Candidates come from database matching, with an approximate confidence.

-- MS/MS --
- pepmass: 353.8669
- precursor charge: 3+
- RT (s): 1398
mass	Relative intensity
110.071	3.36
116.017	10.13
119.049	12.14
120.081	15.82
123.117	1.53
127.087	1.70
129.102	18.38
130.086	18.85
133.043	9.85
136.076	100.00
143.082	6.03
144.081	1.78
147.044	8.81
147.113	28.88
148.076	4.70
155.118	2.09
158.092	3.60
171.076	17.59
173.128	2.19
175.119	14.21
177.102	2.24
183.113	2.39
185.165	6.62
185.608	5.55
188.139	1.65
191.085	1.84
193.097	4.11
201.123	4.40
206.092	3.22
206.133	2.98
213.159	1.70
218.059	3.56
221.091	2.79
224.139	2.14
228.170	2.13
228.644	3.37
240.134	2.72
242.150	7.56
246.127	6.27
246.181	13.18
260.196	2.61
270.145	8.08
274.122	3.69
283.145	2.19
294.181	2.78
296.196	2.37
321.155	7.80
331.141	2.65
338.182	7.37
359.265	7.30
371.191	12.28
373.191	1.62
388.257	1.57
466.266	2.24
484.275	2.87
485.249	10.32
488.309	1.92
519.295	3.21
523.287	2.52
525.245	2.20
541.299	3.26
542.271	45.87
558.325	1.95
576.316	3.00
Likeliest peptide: (+57.02)-LAELC(+57.02)GVLK (prob. 70%)
Neutral mass: 1058.579 Da
Identified fragments:
147.113  y1
260.196  y2
359.265  y3
576.316  y5
242.150  b2
371.191  b3
484.275  b4
129.102  y1-18
130.086  y1-17
224.139  b2-18
466.266  b4-18
133.043  imm. C(cam)

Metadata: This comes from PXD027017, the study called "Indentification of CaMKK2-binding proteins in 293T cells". The sample under study is from Homo sapiens. Cleaved with trypsin. Data were collected with HCD fragmentation on Q Exactive.